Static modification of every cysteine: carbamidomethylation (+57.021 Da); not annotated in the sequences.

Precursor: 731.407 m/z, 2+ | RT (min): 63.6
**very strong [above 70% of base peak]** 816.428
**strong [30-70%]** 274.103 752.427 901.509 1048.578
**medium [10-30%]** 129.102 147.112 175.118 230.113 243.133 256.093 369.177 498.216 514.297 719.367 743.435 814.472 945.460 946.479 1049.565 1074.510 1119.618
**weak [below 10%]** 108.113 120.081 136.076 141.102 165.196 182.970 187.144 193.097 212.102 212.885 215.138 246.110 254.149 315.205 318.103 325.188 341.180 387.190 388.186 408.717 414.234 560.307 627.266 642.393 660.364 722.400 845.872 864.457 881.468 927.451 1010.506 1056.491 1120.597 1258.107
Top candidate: AASLAFSATKPLER, confident
Calculated mass: 1460.7987 Da
Intensity explained: 32%
Bond coverage: 10 of 13
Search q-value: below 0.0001
From protein: UDP-N-acetylmuramoylalanine--D-glutamate ligase (murD, A0ABM5LW72)
Neutral mass: 1460.799 Da
Ion assignments: 120.081 imm F, 175.118 y1, 212.102 b3-18, 230.113 b3, 325.188 b4-18, 414.234 b5, 514.297 y4, 560.307 y10^2, 642.393 y5, 660.364 y12^2, 719.367 b8, 722.400 precursor-18^2, 743.435 y6, 814.472 y7, 901.509 y8, 1048.578 y9, 1119.618 y10

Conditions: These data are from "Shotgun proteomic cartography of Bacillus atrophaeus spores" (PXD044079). The specimen is from Bacillus atrophaeus ATCC 9372. Conditions of this sample: strain: ATCC 9372; material: spores; extract: SDS-PAGE single band, trypsin digest. Proteolytic enzyme: trypsin. Note that the instrument was Q Exactive HF.